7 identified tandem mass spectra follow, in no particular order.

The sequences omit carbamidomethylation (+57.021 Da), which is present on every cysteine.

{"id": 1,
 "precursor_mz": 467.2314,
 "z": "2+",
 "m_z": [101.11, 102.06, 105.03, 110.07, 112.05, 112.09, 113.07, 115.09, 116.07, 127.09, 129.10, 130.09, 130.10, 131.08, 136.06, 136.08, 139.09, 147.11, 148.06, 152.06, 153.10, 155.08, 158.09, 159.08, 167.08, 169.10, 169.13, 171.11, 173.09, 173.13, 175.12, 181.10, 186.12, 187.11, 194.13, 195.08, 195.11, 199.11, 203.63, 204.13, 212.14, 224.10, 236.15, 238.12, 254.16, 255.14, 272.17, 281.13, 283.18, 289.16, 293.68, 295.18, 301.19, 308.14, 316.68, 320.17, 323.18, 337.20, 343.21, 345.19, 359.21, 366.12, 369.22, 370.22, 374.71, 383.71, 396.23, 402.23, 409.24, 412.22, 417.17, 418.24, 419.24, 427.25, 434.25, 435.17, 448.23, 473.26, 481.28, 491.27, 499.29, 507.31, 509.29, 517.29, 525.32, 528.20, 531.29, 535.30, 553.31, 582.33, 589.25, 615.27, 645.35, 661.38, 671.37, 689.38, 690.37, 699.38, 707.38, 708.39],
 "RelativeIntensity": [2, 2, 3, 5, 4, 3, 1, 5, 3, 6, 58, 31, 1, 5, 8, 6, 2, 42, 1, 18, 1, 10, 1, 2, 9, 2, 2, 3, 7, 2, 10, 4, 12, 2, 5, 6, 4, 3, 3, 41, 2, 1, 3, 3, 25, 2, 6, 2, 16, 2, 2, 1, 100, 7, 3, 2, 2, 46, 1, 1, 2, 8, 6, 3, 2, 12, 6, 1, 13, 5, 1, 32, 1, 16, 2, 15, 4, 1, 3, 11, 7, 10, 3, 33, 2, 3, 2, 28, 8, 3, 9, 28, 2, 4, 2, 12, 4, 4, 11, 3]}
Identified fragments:
mz,ion
147.11,y1 +K
204.13,y2 +G
301.19,y3 +P
402.23,y4 +T
499.29,y5 +P
254.16,b2 +PR
435.17,b3 +T[Phospho]
129.10,y1-H2O
130.09,y1-NH3
186.12,y2-H2O
187.11,y2-NH3
283.18,y3-H2O
481.28,y5-H2O
582.33,y6-H3PO4
236.15,b2-H2O
337.20,b3-H3PO4
417.17,b3-H2O
434.25,b4-H3PO4
535.30,b5-H3PO4
615.27,b5-H2O
308.14,b5-H2O(2+)
316.68,b6-H3PO4(2+)
689.38,b7-H3PO4
345.19,b7-H3PO4(2+)
418.24,p-H3PO4(2+)
127.09,int. PG-CO
155.08,int. PG
171.11,int. PT-CO
181.10,int. PT-H2O
199.11,int. PT
101.11,Imm-K
112.09,Imm-R-NH3
Candidate: PRT[Phospho]PTPGK
Confidence: 0.99
Alternatives: none close

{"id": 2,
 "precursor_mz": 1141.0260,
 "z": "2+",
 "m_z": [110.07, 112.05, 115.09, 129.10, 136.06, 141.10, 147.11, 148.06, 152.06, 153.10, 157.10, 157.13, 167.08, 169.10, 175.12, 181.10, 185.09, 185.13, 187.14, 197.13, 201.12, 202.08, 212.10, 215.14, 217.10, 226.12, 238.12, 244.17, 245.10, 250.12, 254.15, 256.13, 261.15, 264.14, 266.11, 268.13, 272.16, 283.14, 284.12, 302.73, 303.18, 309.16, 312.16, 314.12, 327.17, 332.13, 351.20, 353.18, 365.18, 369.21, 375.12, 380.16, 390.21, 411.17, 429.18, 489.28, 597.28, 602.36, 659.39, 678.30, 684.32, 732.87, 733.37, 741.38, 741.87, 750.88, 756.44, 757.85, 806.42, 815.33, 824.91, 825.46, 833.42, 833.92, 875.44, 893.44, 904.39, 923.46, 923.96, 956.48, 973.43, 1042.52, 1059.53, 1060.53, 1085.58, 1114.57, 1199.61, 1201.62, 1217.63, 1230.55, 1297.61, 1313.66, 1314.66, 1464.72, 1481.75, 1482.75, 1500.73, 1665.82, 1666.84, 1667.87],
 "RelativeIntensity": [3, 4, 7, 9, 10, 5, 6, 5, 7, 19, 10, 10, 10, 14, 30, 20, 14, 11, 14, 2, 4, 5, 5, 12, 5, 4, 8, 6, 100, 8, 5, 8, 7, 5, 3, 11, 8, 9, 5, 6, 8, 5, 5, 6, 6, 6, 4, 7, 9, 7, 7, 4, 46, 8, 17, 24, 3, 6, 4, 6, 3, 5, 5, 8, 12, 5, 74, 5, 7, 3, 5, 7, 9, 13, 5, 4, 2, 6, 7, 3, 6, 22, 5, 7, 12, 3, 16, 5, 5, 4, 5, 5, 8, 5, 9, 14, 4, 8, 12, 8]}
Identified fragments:
mz,ion
175.12,y1 +R
303.18,y2 +Q
390.21,y3 +S
489.28,y4 +V
602.36,y5 +L
659.39,y6 +G
756.44,y7 +P
1297.61,y12
185.13,b2 +AI
272.16,b3 +S
369.21,b4 +P
825.46,y8-H3PO4
1085.58,y10-H3PO4
1199.61,y12-H3PO4
1313.66,y13-H3PO4
1481.75,y15-H3PO4
741.38,y15-H3PO4(2+)
1665.82,y17-H3PO4
833.42,y17-H3PO4(2+)
254.15,b3-H2O
351.20,b4-H2O
157.13,a2
244.17,a3
212.10,int. GGP
238.12,int. SPA-H2O
256.13,int. SPA
283.14,int. PAN
314.12,int. SPM[Oxidation]-H2O
332.13,int. SPM[Oxidation]
353.18,int. PSPA
429.18,int. SPM[Oxidation]P
741.87,y15-H3PO4(2+) iso1
833.92,y17-H3PO4(2+) iso1
1314.66,y13-H3PO4 iso1
1482.75,y15-H3PO4 iso1
1666.84,y17-H3PO4 iso1
Candidate: AISPM[Oxidation]PSPANGGPYS[Phospho]PGLVSQR isolated at M+2
Confidence: 0.98
Alternatives: none close

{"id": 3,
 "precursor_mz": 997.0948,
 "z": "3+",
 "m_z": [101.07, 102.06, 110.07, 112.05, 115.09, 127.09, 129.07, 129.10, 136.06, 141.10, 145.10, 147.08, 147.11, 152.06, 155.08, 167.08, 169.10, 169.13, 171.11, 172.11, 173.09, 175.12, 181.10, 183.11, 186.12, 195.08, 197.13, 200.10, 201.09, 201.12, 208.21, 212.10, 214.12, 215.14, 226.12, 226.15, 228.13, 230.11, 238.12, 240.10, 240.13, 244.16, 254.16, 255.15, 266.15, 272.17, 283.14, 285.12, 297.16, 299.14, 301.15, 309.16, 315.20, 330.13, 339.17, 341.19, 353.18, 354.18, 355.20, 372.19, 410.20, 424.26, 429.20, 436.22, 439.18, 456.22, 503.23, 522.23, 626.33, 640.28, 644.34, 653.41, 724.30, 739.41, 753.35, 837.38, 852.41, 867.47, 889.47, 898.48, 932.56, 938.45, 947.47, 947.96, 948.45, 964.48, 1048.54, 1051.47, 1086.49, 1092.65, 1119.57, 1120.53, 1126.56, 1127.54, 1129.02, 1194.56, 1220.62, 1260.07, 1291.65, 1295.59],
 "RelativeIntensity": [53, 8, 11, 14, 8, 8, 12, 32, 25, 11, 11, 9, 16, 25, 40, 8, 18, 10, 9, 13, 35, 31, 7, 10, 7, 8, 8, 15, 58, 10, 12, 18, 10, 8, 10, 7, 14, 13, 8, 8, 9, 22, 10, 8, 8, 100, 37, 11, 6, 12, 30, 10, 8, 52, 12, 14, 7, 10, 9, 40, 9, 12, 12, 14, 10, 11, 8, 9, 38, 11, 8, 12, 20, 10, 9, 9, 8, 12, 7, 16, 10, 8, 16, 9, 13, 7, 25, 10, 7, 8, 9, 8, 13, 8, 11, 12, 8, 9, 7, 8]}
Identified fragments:
mz,ion
175.12,y1 +R
272.17,y2 +P
439.18,y3 +S[Phospho]
724.30,y6 +GLD
837.38,y7 +I
173.09,b2 +AT
301.15,b3 +Q
372.19,b4 +A
503.23,b5 +M
1051.47,b10
254.16,y2-H2O
255.15,y2-NH3
341.19,y3-H3PO4
456.22,y4-H3PO4
626.33,y6-H3PO4
739.41,y7-H3PO4
867.47,y8-H3PO4
1126.56,y11-H3PO4
1129.02,y22-H3PO4(2+)
1194.56,y23-H3PO4(2+)
1260.07,y24-H3PO4(2+)
1295.59,y25-H3PO4(2+)
155.08,b2-H2O
283.14,b3-H2O
354.18,b4-H2O
145.10,a2
240.13,int. PAA
101.07,Imm-Q
102.06,Imm-E
Candidate: ATQAMMSSSRPAATEEDGSDQIGLDS[Phospho]PR isolated at M+1
Confidence: 0.99
Alternatives: none close

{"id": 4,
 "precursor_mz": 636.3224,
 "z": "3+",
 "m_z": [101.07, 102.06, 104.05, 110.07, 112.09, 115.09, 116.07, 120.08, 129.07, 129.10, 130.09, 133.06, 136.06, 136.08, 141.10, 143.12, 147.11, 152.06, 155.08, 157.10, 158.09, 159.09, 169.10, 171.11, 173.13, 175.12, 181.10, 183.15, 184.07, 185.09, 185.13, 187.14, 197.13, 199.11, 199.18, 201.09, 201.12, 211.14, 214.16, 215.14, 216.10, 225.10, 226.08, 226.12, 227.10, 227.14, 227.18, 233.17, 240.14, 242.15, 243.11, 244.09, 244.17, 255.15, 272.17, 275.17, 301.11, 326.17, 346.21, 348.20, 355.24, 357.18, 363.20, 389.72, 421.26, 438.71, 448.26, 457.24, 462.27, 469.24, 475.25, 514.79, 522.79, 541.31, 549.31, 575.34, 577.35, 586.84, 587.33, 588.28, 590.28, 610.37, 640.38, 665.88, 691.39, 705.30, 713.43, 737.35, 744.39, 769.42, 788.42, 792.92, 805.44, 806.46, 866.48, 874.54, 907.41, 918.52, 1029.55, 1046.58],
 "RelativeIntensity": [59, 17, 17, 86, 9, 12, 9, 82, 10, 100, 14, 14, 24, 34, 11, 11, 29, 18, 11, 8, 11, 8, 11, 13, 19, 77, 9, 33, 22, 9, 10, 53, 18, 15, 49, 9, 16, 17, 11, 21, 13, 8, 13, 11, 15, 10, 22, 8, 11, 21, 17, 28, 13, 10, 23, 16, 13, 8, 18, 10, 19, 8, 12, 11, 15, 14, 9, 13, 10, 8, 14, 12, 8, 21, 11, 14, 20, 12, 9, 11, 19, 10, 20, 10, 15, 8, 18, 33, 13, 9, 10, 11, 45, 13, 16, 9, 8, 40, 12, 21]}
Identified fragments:
mz,ion
147.11,y1 +K
275.17,y3 +GA
346.21,y4 +A
475.25,y5 +E
590.28,y6 +D
737.35,y7 +F
469.24,y9(2+) +SL
215.14,b2 +TL
457.24,b4 +QN
588.28,b5 +M
129.10,y1-H2O
130.09,y1-NH3
201.12,y2-NH3
197.13,b2-H2O
326.17,b3-NH3
187.14,a2
101.07,Imm-Q
102.06,Imm-E
104.05,Imm-M
120.08,Imm-F
Candidate: TLQNMPIGNSLFDEAGAK isolated at M+1
Confidence: 0.90
Alternatives: none close

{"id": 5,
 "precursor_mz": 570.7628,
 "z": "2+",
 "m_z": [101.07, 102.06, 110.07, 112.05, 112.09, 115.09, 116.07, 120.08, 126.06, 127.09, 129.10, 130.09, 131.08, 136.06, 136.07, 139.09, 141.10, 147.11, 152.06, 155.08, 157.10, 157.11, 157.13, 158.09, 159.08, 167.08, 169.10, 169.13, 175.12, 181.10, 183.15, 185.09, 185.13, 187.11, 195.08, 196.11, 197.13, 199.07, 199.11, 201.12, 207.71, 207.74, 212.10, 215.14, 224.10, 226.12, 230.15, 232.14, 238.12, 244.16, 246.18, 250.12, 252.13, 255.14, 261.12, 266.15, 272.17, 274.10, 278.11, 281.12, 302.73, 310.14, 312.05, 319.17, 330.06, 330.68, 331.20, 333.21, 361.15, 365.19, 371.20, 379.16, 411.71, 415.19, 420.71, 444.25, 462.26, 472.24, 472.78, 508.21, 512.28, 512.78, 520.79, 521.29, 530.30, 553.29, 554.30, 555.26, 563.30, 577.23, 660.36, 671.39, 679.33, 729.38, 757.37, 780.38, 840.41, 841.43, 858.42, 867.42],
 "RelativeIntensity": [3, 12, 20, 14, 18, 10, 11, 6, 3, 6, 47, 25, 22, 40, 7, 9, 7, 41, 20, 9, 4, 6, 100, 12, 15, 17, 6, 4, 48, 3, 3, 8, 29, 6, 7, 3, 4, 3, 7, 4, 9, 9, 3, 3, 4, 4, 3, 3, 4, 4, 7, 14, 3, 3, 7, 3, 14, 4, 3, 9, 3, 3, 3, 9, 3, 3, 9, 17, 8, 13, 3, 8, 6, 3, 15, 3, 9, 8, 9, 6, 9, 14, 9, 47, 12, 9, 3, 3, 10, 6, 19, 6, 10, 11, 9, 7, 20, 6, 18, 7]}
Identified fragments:
mz,ion
147.11,y1 +K
246.18,y2 +V
333.21,y3 +S
462.26,y4 +E
563.30,y5 +T
660.36,y6 +P
330.68,y6(2+)
185.13,b2 +AL
129.10,y1-H2O
130.09,y1-NH3
729.38,y7-H3PO4
365.19,y7-H3PO4(2+)
858.42,y8-H3PO4
157.13,a2
102.06,Imm-E
Candidate: ALES[Phospho]PTESVK
Confidence: 0.99
Alternatives: none close

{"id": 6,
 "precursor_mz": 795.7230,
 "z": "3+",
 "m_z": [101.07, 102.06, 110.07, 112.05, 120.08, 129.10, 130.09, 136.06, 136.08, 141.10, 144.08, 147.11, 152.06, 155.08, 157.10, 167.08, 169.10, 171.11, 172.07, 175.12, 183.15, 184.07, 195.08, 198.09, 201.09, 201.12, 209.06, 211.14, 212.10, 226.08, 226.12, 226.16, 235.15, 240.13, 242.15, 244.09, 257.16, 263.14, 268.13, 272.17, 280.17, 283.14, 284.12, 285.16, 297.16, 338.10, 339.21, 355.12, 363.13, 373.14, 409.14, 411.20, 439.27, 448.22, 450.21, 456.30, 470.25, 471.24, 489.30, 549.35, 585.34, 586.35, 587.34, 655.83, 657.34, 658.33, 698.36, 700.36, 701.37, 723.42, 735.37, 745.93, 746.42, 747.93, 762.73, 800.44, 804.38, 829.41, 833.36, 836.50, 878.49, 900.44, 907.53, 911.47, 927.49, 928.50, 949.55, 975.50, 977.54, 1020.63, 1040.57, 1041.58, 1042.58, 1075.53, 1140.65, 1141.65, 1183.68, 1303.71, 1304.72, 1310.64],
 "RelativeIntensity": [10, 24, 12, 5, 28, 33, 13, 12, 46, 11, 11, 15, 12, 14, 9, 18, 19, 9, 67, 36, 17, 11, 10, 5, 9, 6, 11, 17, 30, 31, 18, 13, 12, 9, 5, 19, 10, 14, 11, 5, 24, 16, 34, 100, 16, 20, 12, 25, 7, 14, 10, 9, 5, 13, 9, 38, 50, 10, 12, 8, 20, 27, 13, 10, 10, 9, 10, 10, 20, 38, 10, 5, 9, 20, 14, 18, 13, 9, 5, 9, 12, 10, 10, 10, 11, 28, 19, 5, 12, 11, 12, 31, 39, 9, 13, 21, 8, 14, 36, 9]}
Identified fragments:
mz,ion
147.11,y1 +K
489.30,y5
723.42,y7 +PH
836.50,y8 +L
1020.63,y10 +LA
1183.68,y11 +Y
244.09,b2 +EN
373.14,b3 +E
129.10,y1-H2O
130.09,y1-NH3
226.08,b2-H2O
355.12,b3-H2O
102.06,a1
762.73,p-H3PO4(3+)
110.07,Imm-H
136.08,Imm-Y
Candidate: ENEAPADPS[Phospho]PIYLALPHGLATK isolated at M+1
Confidence: 0.85
Alternatives: something else (confidence 0.15)

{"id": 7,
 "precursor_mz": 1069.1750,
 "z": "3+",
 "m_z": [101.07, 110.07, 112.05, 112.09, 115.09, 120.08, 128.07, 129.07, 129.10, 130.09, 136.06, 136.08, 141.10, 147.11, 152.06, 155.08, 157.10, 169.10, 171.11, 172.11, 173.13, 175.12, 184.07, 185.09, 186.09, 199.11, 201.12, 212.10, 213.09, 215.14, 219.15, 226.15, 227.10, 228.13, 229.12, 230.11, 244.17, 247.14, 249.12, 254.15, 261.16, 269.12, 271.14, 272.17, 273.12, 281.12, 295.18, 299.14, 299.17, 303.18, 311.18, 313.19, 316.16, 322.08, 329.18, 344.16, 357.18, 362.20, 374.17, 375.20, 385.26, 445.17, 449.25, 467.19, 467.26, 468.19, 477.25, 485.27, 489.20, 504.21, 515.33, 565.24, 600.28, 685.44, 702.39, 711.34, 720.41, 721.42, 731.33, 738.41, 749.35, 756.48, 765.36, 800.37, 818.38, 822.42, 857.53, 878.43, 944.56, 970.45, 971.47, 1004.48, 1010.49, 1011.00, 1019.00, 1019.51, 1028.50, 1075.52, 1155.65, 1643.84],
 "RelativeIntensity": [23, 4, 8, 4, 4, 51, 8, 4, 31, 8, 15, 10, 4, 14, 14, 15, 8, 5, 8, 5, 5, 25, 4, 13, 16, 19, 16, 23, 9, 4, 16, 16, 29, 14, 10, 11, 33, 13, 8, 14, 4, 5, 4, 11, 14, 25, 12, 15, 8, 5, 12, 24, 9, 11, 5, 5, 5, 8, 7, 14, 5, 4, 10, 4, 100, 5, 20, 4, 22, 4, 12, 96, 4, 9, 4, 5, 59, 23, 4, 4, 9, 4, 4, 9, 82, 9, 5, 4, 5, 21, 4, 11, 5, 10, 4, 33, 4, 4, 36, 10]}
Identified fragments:
mz,ion
147.11,y1 +K
244.17,y2 +P
565.24,y5 +PGS[Phospho]
818.38,y8 +PGV
1004.48,y10 +SV
1075.52,y11 +A
247.14,b2 +FV
375.20,b3 +Q
749.35,b7
129.10,y1-H2O
130.09,y1-NH3
226.15,y2-H2O
313.19,y3-H3PO4
157.10,y3-H3PO4(2+)
467.26,y5-H3PO4
720.41,y8-H3PO4
800.37,y8-H2O
765.36,y16-NH3(2+)
219.15,a2
212.10,int. AAS-H2O
230.11,int. AAS
254.15,int. VPG
271.14,int. QAA
273.12,int. GQS
299.17,int. LGQ
322.08,int. PGS[Phospho]
329.18,int. VQT
344.16,int. SGQA
101.07,Imm-Q
120.08,Imm-F
Candidate: FVQTSDAFGQTFASLGQSGQAASVPGVPGS[Phospho]PK isolated at M+2
Confidence: 0.85
Alternatives: something else (confidence 0.15)

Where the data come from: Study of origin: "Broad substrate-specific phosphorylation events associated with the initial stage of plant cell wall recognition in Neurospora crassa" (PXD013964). The biological material was derived from Neurospora crassa. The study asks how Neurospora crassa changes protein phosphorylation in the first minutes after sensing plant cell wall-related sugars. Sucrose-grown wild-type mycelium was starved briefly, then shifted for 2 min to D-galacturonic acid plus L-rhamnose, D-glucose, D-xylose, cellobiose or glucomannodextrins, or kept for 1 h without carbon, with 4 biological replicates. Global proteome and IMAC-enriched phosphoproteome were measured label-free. Protease for the digest: trypsin. Which instrument? Q Exactive.